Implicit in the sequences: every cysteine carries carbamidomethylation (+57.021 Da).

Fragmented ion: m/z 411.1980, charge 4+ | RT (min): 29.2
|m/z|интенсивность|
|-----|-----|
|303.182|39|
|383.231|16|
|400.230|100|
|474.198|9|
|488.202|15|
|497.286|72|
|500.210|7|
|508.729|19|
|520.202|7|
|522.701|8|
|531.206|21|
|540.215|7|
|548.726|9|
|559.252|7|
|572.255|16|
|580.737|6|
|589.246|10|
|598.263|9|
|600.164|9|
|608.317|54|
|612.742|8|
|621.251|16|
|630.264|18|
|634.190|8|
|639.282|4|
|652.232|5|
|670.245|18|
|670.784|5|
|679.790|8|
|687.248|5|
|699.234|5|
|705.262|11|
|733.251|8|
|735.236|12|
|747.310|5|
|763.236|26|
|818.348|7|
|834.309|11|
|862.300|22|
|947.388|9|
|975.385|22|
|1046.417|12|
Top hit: VALVYGQM(ox)NEPPGAR with an aluminium ion in place of three protons (+23.958 Da); the site is not settled (prob. 40%)
Ions assigned:
303.182 y3
400.230 y4
497.286 y5
540.215 y10-NH3 2+
548.726 y10 2+
598.263 y11-CH4SO 2+
621.251 y11-H2O 2+
630.264 y11 2+
670.784 y12-H2O 2+
679.790 y12 2+
747.310 y7-NH3

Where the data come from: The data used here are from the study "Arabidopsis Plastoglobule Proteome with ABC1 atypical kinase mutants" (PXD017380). Sample species: Arabidopsis thaliana. Digestion: trypsin. Acquisition instrument: Q Exactive.